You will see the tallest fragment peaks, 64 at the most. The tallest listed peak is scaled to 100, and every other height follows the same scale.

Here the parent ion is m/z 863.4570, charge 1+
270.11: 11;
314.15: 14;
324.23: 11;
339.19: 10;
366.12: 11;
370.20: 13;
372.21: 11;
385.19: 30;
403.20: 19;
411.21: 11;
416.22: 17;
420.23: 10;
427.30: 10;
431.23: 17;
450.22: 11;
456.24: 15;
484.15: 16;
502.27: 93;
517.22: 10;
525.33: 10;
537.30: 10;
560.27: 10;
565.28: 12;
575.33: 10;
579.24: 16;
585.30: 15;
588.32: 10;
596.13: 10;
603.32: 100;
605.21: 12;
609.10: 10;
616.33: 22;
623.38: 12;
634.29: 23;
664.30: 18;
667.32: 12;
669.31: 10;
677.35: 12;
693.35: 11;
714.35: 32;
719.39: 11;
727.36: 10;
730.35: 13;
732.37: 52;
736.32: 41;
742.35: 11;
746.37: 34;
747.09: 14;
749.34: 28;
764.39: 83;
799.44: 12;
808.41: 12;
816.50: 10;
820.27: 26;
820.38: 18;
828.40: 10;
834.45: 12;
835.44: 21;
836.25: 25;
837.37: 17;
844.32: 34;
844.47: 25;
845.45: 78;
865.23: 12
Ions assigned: 403.20 is internal PFSA, 431.23 is b4+, 502.27 is b5+, 575.33 is a6+, 585.30 is b6-H2O+, 603.32 is b6+, 714.35 is b7-H2O+, 732.37 is b7+, 746.37 is y7-H2O+, 764.39 is y7+, 845.45 is precursor-H2O+
Top hit: VPFSATEL
Estimated confidence: near certain, 99%
PTMs: none
Formula: C40H62N8O13
Precursor error: +7.1 ppm
Share of listed intensity explained: 40%
Protein: Cytochrome P450 1A2 (CYP1A2, P05177)
Residues: 7-14

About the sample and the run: The sample was obtained from Homo sapiens. Conditions of this sample: material: pancreatic islets; clinical group: non-diabetic donor; treatment: none (untreated); extract: HLA class I-bound peptides (W6/32 immunoprecipitation). These peptides were analyzed without prior protease digestion. Instrument: timsTOF SCP.